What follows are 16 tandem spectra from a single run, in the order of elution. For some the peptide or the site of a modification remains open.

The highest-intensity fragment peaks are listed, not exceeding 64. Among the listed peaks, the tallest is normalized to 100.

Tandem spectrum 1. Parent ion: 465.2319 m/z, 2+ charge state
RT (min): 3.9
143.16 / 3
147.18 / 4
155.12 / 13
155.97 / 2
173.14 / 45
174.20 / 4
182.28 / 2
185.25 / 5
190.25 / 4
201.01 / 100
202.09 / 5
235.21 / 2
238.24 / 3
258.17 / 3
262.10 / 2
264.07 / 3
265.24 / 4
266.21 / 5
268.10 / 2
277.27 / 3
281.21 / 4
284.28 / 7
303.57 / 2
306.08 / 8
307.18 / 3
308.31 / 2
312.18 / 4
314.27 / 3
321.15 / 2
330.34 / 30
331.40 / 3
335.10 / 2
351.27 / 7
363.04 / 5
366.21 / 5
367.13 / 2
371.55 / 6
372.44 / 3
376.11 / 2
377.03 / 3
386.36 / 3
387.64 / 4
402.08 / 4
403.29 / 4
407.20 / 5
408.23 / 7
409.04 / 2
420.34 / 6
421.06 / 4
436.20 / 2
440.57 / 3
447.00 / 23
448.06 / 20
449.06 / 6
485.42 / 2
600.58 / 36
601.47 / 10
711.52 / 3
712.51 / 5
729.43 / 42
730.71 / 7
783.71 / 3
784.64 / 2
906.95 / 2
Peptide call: AEEPNLEK
Conf.: 80%
Matched peaks: 147.18 y1+; 173.14 a2+; 201.01 b2+; 312.18 b3-H2O+; 330.34 b3+; 485.42 y4-H2O+; 600.58 y5+; 601.47 y5+ iso1; 711.52 y6-H2O+; 712.51 y6-NH3+; 729.43 y6+

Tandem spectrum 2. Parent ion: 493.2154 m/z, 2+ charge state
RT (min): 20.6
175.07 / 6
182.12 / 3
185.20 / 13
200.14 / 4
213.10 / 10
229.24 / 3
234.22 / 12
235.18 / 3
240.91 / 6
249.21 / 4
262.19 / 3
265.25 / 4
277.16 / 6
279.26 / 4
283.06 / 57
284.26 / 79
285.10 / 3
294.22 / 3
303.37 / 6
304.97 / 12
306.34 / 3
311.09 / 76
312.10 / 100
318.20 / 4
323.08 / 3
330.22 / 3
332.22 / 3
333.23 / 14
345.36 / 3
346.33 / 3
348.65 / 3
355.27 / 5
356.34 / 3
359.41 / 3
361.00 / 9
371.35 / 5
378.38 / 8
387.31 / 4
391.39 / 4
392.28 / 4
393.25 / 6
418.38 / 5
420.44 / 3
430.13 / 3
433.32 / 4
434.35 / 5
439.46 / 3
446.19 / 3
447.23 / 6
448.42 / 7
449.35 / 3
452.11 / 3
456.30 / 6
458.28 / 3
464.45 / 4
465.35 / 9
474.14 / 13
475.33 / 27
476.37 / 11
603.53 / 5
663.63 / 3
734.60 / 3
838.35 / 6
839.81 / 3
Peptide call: M[Oxidation]YQEGWR
Conf.: 95%
Mods: oxidation on M1
Share of listed intensity explained: 24%
Order not shown by the fragments: Q3-G5
Matched peaks: 175.07 y1+; 283.06 a2+; 311.09 b2+; 361.00 y2+; 838.35 y6+

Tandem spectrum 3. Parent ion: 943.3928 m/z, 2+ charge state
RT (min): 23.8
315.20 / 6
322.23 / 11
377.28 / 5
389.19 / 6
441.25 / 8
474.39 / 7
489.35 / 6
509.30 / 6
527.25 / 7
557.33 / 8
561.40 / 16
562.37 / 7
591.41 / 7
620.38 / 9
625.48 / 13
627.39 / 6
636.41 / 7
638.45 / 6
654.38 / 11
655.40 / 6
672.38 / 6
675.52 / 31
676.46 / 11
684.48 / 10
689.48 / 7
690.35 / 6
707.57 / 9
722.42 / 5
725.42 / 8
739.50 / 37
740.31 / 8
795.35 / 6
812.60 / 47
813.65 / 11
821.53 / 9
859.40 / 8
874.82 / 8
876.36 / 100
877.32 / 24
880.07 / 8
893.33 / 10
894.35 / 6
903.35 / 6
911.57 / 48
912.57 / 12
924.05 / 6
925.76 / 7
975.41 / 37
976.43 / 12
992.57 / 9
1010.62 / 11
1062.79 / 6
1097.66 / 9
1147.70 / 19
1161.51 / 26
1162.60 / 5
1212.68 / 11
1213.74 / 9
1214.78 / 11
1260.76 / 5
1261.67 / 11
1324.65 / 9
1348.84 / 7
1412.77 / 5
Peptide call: SADSNSYWVHNSSEM[Oxidation]R
Conf.: 99%
Mods: oxidation on M15
Share of listed intensity explained: 53%
Order not shown by the fragments: S1-S6, S13-E14, M15-R16
Matched peaks: 322.23 y2+; 625.48 y5+; 707.57 b7-H2O+; 722.42 y6-NH3+; 725.42 b7+; 739.50 y6+; 740.31 y6+ iso1; 859.40 y7-NH3+; 876.36 y7+; 877.32 y7+ iso1; 911.57 b8+; 912.57 b8+ iso1; 975.41 y8+; 976.43 y8+ iso1; 992.57 b9-H2O+; 1010.62 b9+; 1147.70 b10+; 1161.51 y9+; 1162.60 y9+ iso1; 1261.67 b11+; 1324.65 y10+; 1348.84 b12+

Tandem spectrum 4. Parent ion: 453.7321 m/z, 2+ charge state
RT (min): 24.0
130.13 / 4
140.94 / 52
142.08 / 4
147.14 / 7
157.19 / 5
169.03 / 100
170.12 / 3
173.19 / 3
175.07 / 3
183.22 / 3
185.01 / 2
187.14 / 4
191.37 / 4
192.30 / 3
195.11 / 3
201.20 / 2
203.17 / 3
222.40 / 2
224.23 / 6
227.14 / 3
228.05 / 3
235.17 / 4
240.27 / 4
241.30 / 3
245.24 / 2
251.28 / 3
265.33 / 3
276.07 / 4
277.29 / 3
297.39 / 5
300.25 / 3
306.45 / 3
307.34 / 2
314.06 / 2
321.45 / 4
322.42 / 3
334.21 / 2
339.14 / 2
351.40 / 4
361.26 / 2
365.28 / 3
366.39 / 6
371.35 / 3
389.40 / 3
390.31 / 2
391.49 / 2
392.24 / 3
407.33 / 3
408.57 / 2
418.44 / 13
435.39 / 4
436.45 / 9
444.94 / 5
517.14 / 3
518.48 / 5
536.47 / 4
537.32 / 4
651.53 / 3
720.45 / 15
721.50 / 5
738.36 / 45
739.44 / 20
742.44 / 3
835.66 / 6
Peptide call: APSDFLEK
Conf.: 99%
Mods: none
Share of listed intensity explained: 61%
Order not shown by the fragments: S3-D4
Matched peaks: 130.13 y1-NH3+; 140.94 a2+; 147.14 y1+; 169.03 b2+; 276.07 y2+; 389.40 y3+; 418.44 y7++; 536.47 y4+; 720.45 y6-H2O+; 738.36 y6+; 739.44 y6+ iso1; 742.44 b7-H2O+

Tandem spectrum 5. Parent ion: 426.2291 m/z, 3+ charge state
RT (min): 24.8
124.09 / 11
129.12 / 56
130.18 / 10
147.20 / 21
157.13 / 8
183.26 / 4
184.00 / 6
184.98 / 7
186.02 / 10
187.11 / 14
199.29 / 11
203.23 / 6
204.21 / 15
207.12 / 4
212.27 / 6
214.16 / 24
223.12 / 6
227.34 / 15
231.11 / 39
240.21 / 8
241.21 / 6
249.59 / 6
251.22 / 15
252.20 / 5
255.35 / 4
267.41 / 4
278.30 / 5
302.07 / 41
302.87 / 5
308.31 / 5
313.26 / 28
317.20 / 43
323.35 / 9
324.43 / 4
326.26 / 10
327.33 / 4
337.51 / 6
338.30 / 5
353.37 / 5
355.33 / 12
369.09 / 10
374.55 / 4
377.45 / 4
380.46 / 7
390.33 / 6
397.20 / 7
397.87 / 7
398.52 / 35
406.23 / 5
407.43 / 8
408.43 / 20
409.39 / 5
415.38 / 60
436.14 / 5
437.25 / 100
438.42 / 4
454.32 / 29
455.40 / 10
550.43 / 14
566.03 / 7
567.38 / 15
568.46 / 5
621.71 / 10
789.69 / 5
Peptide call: KFM[Oxidation]EGTLHLGK
Conf.: 99%
Mods: oxidation on M3
Share of listed intensity explained: 36%
Order not shown by the fragments: K1-T6
Matched peaks: 129.12 y1-H2O+; 147.20 y1+; 187.11 y2-NH3+; 204.21 y2+; 317.20 y3+; 406.23 b3-NH3+; 437.25 y4-NH3+; 438.42 y4-NH3+ iso1; 454.32 y4+; 455.40 y4+ iso1; 567.38 y5+; 568.46 y5+ iso1

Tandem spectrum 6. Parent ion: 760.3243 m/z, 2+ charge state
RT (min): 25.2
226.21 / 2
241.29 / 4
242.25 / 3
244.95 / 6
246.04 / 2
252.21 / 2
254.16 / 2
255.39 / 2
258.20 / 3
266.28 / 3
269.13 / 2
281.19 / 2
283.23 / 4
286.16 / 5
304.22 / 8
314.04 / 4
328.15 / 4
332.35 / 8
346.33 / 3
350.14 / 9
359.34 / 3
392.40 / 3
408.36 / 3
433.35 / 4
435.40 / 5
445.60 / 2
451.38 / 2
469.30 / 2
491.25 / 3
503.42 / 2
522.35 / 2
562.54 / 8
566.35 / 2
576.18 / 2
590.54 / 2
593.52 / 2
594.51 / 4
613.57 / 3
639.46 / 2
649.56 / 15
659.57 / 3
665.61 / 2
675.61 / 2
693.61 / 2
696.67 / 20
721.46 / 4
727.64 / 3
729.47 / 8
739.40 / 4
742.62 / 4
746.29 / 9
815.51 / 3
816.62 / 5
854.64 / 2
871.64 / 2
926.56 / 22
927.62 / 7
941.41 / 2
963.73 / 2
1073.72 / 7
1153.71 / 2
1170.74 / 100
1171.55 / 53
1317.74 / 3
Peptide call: TTM[Oxidation]PFYNSEEER
Conf.: 99%
Mods: oxidation on M3
Share of listed intensity explained: 62%
Order not shown by the fragments: Y6-N7, E11-R12
Matched peaks: 304.22 y2+; 332.35 b3-H2O+; 350.14 b3+; 433.35 y3+; 562.54 y4+; 566.35 a5+; 594.51 b5+; 649.56 y5+; 659.57 y10++; 739.40 b6-H2O+; 854.64 b7-NH3+; 871.64 b7+; 926.56 y7+; 927.62 y7+ iso1; 1073.72 y8+; 1153.71 y9-NH3+; 1170.74 y9+; 1171.55 y9+ iso1

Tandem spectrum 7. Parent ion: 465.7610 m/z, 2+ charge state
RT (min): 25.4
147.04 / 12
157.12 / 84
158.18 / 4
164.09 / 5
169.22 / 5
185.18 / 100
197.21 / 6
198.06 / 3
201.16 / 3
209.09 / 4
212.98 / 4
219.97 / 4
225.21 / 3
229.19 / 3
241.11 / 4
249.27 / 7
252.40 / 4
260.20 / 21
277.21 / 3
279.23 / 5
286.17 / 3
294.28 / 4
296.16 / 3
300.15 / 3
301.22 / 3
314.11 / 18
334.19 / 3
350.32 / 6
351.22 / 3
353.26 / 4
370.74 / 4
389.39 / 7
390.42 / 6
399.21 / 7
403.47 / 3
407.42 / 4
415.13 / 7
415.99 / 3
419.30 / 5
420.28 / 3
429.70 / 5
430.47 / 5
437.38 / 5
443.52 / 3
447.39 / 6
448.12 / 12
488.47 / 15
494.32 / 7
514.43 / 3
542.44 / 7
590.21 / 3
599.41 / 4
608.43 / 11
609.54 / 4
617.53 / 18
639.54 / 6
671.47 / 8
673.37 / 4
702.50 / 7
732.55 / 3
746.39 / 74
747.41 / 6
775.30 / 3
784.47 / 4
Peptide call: ALEEVEIK
Conf.: 99%
Mods: none
Share of listed intensity explained: 63%
Order not shown by the fragments: A1-L2
Matched peaks: 147.04 y1+; 157.12 a2+; 185.18 b2+; 260.20 y2+; 286.17 a3+; 296.16 b3-H2O+; 314.11 b3+; 389.39 y3+; 488.47 y4+; 542.44 b5+; 599.41 y5-H2O+; 617.53 y5+; 671.47 b6+; 746.39 y6+; 747.41 y6+ iso1; 784.47 b7+

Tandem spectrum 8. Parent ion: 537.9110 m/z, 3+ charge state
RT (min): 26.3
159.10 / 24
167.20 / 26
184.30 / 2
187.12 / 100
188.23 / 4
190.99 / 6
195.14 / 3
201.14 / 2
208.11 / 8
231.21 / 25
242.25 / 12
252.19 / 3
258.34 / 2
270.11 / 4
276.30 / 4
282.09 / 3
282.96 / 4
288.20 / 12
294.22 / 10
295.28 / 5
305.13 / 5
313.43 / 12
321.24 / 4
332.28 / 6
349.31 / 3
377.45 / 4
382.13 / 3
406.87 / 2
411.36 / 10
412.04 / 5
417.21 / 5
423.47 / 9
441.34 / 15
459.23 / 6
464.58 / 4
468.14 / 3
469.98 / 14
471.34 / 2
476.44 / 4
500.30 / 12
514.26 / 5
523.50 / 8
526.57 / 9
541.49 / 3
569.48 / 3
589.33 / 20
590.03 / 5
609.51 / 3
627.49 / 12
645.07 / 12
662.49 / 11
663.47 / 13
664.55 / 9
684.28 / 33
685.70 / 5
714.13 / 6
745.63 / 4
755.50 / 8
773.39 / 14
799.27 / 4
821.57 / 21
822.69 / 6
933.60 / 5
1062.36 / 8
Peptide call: GETM[Oxidation]DLQHGSVFM[Oxidation]K
Conf.: 99%
Mods: oxidation on M4 and oxidation on M13
Share of listed intensity explained: 47%
Order not shown by the fragments: G1-E2, D5-Q7, S10-V11, M13-K14
Matched peaks: 159.10 a2+; 187.12 b2+; 270.11 b3-H2O+; 288.20 b3+; 294.22 y2+; 411.36 y7++; 417.21 b4-H2O+; 441.34 y3+; 589.33 y10++; 627.49 y5+; 684.28 y6+; 773.39 b7-H2O+; 821.57 y7+; 822.69 y7+ iso1

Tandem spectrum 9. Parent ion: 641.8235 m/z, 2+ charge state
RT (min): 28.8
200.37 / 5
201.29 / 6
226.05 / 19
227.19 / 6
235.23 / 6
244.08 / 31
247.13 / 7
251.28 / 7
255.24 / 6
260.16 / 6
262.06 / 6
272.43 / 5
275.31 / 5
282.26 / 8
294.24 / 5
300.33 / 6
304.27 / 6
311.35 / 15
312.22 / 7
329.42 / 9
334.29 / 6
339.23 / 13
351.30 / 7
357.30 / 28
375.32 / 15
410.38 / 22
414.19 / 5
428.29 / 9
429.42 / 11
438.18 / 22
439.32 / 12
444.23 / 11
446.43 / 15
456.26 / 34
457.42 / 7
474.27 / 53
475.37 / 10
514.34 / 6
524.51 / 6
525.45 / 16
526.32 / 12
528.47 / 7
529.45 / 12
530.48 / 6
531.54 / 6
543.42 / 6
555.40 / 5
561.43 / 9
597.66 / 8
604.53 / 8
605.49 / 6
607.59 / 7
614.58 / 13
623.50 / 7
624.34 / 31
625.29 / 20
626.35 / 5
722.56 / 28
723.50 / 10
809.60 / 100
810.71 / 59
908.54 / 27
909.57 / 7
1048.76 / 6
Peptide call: SSSLVSPYM[Oxidation]APK
Conf.: 99%
Mods: oxidation on M9
Share of listed intensity explained: 52%
Order not shown by the fragments: P7-K12
Matched peaks: 244.08 y2+ or b3-H2O+; 262.06 b3+; 357.30 b4-H2O+; 375.32 b4+; 444.23 y4-H2O+; 446.43 a5+; 456.26 b5-H2O+; 457.42 b5-H2O+ iso1; 474.27 b5+; 475.37 b5+ iso1; 543.42 b6-H2O+; 561.43 b6+; 722.56 y6+; 723.50 y6+ iso1; 809.60 y7+; 810.71 y7+ iso1; 908.54 y8+; 909.57 y8+ iso1

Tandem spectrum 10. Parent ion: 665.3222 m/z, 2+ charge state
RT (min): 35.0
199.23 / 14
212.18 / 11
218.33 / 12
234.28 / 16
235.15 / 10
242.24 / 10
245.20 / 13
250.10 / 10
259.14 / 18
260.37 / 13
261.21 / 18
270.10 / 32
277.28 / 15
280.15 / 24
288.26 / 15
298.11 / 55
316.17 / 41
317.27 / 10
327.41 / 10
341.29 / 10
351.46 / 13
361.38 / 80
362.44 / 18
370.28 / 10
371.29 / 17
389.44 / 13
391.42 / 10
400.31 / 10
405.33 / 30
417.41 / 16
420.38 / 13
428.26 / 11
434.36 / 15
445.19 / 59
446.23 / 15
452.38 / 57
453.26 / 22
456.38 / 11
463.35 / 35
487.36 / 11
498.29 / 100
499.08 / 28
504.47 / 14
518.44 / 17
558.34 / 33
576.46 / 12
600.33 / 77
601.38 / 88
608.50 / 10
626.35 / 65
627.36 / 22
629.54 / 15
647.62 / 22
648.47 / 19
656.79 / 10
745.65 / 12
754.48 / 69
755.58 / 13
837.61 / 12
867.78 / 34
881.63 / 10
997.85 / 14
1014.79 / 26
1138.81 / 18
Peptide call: EWFLQQHGER
Conf.: 99%
Mods: none
Share of listed intensity explained: 45%
Order not shown by the fragments: E1-W2, G8-R10
Matched peaks: 288.26 a2+; 298.11 b2-H2O+; 316.17 b2+; 361.38 y3+; 362.44 y3+ iso1; 434.36 y7++; 445.19 b3-H2O+; 446.23 b3-H2O+ iso1; 463.35 b3+; 498.29 y4+; 558.34 b4-H2O+; 576.46 b4+; 626.35 y5+; 627.36 y5+ iso1; 754.48 y6+; 755.58 y6+ iso1; 867.78 y7+; 1014.79 y8+

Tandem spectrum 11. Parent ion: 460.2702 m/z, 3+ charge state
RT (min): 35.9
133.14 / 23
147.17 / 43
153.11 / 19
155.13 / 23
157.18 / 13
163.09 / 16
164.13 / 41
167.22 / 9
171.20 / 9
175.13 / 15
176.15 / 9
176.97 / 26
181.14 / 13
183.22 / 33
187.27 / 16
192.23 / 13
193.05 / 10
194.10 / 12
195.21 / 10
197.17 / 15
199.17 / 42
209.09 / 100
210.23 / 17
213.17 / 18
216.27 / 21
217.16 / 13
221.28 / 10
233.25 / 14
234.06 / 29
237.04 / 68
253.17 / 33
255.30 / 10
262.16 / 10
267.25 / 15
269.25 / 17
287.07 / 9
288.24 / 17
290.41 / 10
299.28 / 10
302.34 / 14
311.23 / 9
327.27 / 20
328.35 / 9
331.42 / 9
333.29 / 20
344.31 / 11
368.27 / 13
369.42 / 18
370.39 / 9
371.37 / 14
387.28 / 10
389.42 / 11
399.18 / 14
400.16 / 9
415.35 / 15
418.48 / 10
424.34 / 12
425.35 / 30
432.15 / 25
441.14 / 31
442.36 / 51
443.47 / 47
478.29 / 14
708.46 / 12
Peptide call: HVNRPPFLLASK
Conf.: 95%
Mods: none
Share of listed intensity explained: 19%
Order not shown by the fragments: H1-V2, N3-A10
Matched peaks: 147.17 y1+; 209.09 a2+; 234.06 y2+; 237.04 b2+

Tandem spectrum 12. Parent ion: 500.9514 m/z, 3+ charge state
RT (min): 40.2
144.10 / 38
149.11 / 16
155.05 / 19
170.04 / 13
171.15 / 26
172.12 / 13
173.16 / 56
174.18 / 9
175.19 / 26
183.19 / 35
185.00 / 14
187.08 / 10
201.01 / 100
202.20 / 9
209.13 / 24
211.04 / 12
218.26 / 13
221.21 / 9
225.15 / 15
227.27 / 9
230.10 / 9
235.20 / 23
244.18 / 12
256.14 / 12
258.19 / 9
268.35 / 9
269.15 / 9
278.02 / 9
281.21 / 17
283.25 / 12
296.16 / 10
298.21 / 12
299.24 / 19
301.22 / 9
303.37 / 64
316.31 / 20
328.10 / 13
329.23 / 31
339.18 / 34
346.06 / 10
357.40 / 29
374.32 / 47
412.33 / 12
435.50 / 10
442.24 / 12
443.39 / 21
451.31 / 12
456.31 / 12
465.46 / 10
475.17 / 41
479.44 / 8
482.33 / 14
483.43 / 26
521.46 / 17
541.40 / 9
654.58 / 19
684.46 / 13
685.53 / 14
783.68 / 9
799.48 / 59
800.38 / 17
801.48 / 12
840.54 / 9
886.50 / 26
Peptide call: VTANSEVVIITAGAR
Conf.: 90%
Mods: none
Share of listed intensity explained: 27%
Order not shown by the fragments: V1-T2, A3-I10, G13-A14
Matched peaks: 173.16 a2+; 175.19 y1+; 201.01 b2+; 244.18 a3+; 303.37 y3+; 374.32 y4+; 475.17 y5+

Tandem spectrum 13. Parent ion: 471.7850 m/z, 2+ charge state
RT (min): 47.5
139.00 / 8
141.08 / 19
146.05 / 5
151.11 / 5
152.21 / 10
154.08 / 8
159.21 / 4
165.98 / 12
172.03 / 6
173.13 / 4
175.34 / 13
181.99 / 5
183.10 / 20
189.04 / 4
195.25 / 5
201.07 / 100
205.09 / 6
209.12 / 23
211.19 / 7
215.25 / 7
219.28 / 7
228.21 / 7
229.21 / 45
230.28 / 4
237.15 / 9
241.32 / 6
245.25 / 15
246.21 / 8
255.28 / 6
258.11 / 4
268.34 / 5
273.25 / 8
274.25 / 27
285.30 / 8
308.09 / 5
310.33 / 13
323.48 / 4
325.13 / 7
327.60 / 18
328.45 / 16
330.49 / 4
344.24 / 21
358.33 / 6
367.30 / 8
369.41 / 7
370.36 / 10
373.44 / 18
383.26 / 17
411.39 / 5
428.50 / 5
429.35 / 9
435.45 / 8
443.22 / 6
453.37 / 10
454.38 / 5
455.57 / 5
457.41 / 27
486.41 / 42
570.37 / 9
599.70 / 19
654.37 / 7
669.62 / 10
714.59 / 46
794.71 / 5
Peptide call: DIDILVVR
Conf.: 99%
Mods: none
Share of listed intensity explained: 48%
Order not shown by the fragments: D1-I2
Matched peaks: 175.34 y1+; 201.07 a2+; 211.19 b2-H2O+; 229.21 b2+; 274.25 y2+; 344.24 b3+; 373.44 y3+; 457.41 b4+; 486.41 y4+; 570.37 b5+; 599.70 y5+; 669.62 b6+; 714.59 y6+

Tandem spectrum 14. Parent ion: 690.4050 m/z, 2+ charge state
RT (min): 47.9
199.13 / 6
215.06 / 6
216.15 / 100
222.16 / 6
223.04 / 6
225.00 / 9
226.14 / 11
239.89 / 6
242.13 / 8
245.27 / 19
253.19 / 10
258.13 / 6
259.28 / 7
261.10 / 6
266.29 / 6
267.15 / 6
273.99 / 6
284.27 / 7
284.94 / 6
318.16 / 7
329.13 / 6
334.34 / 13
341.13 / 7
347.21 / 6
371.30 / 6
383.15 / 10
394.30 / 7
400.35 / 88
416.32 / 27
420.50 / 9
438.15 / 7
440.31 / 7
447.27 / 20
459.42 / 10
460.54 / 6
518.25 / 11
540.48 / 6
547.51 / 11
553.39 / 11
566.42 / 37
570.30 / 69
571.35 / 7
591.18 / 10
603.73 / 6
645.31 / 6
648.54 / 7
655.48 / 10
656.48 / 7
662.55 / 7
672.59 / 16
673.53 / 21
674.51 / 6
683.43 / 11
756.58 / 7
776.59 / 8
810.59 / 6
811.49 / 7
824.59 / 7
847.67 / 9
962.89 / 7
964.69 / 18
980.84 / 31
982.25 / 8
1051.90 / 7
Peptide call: SQISPALLGLPQR
Conf.: 98%
Mods: none
Share of listed intensity explained: 49%
Order not shown by the fragments: S1-Q2, P5-L7, G9-L10, P11-R13
Matched peaks: 199.13 b2-NH3+; 216.15 b2+; 329.13 b3+; 400.35 y3+; 416.32 b4+; 553.39 y5-NH3+; 566.42 b6-H2O+; 570.30 y5+; 571.35 y5+ iso1; 683.43 y6+; 810.59 b8+; 964.69 y9+; 980.84 b10+

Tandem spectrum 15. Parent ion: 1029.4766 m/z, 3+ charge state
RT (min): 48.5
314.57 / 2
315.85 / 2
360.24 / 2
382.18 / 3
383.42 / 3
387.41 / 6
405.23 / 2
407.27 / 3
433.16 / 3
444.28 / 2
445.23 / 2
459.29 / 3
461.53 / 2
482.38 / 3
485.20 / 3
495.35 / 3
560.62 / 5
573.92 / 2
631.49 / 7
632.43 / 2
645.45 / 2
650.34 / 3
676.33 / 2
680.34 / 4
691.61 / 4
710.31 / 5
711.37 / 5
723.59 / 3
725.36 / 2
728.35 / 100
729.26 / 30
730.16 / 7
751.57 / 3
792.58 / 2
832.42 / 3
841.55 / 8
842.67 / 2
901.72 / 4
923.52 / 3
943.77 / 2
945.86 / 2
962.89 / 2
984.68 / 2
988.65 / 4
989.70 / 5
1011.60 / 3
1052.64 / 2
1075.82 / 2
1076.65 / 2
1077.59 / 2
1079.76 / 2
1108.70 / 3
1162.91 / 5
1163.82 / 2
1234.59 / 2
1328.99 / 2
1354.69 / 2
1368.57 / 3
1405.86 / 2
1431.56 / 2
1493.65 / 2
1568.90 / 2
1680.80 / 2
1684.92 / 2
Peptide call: SKPM[Oxidation]DFSAGSNQTVLTDESSFLPPEETR
Conf.: 90%
Mods: oxidation on M4
Share of listed intensity explained: 52%
Order not shown by the fragments: S1-T16, D17-S20, P24-R28
Matched peaks: 387.41 y3-H2O+; 631.49 y5+; 632.43 y5+ iso1; 728.35 y6+; 729.26 y6+ iso1; 841.55 y7+; 842.67 y7+ iso1; 988.65 y8+; 1680.80 b16+

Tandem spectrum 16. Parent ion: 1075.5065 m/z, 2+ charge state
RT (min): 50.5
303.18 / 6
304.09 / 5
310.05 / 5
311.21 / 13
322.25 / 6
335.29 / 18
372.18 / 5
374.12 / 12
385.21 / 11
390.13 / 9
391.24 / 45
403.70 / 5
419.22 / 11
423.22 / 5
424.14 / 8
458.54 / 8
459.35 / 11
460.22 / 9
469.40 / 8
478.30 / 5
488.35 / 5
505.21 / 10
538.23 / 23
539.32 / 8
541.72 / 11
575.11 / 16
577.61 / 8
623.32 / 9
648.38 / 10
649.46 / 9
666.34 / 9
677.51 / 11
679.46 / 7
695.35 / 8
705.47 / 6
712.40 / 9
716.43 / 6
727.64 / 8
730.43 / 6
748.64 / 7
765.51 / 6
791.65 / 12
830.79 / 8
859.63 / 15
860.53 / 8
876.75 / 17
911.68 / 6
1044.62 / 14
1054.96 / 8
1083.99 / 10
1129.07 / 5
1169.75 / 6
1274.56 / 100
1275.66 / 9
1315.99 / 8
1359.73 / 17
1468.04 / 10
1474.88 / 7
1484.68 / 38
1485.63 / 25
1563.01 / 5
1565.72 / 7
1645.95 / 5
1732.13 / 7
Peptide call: DQFFQPIPASDLNATNEDK
Conf.: 90%
Mods: none
Share of listed intensity explained: 53%
Order not shown by the fragments: D1-F4, P6-I7, P8-A9, S10-L12, A14-T15, N16-K19
Matched peaks: 374.12 b3-NH3+; 391.24 y3+ or b3+; 488.35 y4-NH3+; 505.21 y4+; 538.23 b4+; 539.32 b4+ iso1; 648.38 b5-H2O+; 666.34 b5+; 677.51 y6+; 791.65 y7+; 859.63 b7-NH3+; 860.53 b7-NH3+ iso1; 876.75 b7+; 1044.62 b9+; 1274.56 y12+; 1275.66 y12+ iso1; 1359.73 b12+; 1484.68 y14+; 1485.63 y14+ iso1; 1645.95 b15+

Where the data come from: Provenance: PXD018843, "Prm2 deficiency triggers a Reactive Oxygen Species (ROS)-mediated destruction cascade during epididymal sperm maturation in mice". Sample origin: Mus musculus. The study asks how loss of protamine 2 causes secondary sperm defects in mice. Epididymal sperm proteomes of Prm2-deficient, heterozygous and wild-type males were compared by label-free quantitative proteomics. Digestion: trypsin. Measured on LTQ Orbitrap Elite (CID). Fragment masses are of low resolution, good to about 0.5 m/z.